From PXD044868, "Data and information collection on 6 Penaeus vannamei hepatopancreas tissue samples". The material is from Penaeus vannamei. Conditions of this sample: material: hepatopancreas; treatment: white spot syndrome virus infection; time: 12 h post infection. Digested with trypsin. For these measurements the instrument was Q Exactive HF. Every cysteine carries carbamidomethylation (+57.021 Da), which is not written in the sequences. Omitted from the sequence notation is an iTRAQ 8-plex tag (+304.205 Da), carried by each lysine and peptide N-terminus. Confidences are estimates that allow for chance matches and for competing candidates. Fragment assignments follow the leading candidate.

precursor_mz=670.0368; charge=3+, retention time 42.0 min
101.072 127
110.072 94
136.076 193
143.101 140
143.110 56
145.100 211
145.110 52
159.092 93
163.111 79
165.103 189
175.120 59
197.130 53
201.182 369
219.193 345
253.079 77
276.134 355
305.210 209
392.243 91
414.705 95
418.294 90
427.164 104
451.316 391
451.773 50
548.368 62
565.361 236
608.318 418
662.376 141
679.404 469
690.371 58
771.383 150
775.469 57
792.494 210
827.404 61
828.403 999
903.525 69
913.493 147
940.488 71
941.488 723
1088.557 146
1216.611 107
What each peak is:
451.316,y1+
565.361,y2+
679.404,y3+
792.494,y4+
392.243,b1+
608.318,b3+
771.383,b4+
828.403,b5+
941.488,b6+
1088.557,b7+
1216.611,b8+
662.376,y3-NH3+
775.469,y4-NH3+
903.525,y5-NH3+
913.493,a6+
276.134,int. FQ
101.072,immonium Q
136.076,immonium Y
305.210,cleaved tag
Candidate: STDYGIFQINNK, probability 0.99
Mods: only the fixed ones
Elemental formula: C76[13C]14H142N22[15N]2O27
Error: -0.0 ppm
Matched intensity: 69%
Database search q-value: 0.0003